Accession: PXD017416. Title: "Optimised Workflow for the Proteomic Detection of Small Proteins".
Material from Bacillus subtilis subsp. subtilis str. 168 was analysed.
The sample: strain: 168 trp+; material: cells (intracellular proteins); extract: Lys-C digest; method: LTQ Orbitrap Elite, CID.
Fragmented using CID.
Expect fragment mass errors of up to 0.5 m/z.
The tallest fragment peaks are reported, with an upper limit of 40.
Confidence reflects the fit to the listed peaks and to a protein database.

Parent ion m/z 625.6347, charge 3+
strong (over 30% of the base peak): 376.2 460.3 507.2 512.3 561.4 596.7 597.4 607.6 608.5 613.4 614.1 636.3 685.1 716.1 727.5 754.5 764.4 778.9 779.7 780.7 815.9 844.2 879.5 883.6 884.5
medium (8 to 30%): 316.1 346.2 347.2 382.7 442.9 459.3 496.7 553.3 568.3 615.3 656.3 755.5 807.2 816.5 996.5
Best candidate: MIAPVLEELDQEMGD[Carbamidomethyl]K
Confidence: possible
Other candidates: MIAPVLEELDQEM[Carbamidomethyl]GDK (unlikely)
The fragments leave the site open.
Measured neutral mass: 1873.882 Da
Fragment ions, taking the likeliest candidate: 316.1 is b_3 | 376.2 is y_3 | 382.7 is y_6^2+ | 496.7 is y_8^2+ | 507.2 is y_4 | 512.3 is b_5 | 561.4 is y_9^2+ | 636.3 is y_5 | 685.1 is b_12^2+ | 754.5 is b_7 | 755.5 is b_7 isotope | 764.4 is y_6 | 778.9 is b_14^2+ | 807.2 is y_14-H2O^2+ | 815.9 is y_14^2+ | 879.5 is y_7 | 883.6 is b_8 | 884.5 is b_8 isotope | 996.5 is b_9